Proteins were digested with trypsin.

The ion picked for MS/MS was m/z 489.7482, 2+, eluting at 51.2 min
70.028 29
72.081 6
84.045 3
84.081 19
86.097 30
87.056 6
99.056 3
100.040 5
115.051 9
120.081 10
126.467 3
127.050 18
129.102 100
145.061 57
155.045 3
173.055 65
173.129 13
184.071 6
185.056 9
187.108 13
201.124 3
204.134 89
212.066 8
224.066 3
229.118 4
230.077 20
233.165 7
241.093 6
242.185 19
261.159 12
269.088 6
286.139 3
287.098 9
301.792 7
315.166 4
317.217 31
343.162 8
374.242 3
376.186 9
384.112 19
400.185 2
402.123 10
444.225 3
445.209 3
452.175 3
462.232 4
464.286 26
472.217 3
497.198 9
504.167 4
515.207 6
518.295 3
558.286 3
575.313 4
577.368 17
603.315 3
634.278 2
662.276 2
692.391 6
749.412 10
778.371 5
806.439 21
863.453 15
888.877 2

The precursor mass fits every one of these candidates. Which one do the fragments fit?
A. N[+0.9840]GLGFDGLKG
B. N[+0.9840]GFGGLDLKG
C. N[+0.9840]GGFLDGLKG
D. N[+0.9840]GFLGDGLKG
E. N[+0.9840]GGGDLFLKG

E, i.e. N[+0.9840]GGGDLFLKG.

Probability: 99%
Assignments: 204.134 = y2, 173.055 = b2, 145.061 = a2, 317.217 = y3, 86.097 = imm. L/I, 464.286 = y4, 806.439 = y8, 230.077 = b3, 84.081 = imm. K-NH3, 384.112 = b5-H2O, 242.185 = internal LK, 577.368 = y5, 863.453 = y9, 187.108 = y2-NH3, 261.159 = internal LF, 749.412 = y7, 402.123 = b5, 120.081 = imm. F, 115.051 = internal GG, 376.186 = internal DLF, 287.098 = b4, 497.198 = b6-H2O, 212.066 = b3-H2O, 343.162 = internal GGDL, 233.165 = internal LF-CO, 269.088 = b4-H2O, 692.391 = y6, 87.056 = internal GG-CO, 515.207 = b6, 229.118 = internal DL, 155.045 = b2-H2O, 201.124 = internal DL-CO, 286.139 = internal GDL, 374.242 = internal LFL, 634.278 = a7, 662.276 = b7